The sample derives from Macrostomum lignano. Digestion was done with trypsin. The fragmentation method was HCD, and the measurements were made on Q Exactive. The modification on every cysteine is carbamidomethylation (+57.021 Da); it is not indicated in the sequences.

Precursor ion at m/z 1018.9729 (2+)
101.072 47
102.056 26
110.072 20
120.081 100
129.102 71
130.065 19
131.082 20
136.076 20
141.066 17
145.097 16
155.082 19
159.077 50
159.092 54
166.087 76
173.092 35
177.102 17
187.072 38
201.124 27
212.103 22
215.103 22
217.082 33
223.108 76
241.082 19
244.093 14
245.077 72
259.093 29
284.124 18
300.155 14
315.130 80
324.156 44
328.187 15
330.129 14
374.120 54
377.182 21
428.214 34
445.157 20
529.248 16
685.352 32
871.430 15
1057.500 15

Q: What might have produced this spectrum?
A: ADQLKEWADLVDEEATGF (confidence 99%)

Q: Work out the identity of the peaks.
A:
120.081	F immonium
315.130	b3
166.087	y1
223.108	y2
245.077	int. DE
159.092	W immonium
374.120	int. DEE
159.077	a2
101.072	Q immonium
324.156	y3
187.072	b2
173.092	int. AT
428.214	b4
217.082	int. DE-CO
685.352	b6
259.093	int. EE
102.056	E immonium
215.103	int. VD
377.182	y4-H2O
445.157	int. DEEA
241.082	int. EE-H2O
155.082	int. AT-H2O
145.097	int. AT-CO
529.248	b9++
871.430	b7
328.187	int. DLV
1057.500	b9
330.129	int. EEA
244.093	int. DQ
300.155	int. ADL

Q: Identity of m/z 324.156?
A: m/z 324.156 is assigned as y3, that is, the last 3 residues (TGF), charge 1+.

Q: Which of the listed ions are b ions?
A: b2, b3, b4, b6, b7 and b9.

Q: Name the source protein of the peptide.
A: EF-hand domain-containing protein (BOX15_Mlig012703g3, A0A267H0I8), residues 85 to 102 (other genes whose proteins hold it: 2).

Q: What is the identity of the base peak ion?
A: At m/z 120.081 the ion is F immonium, which denotes the immonium ion of phenylalanine.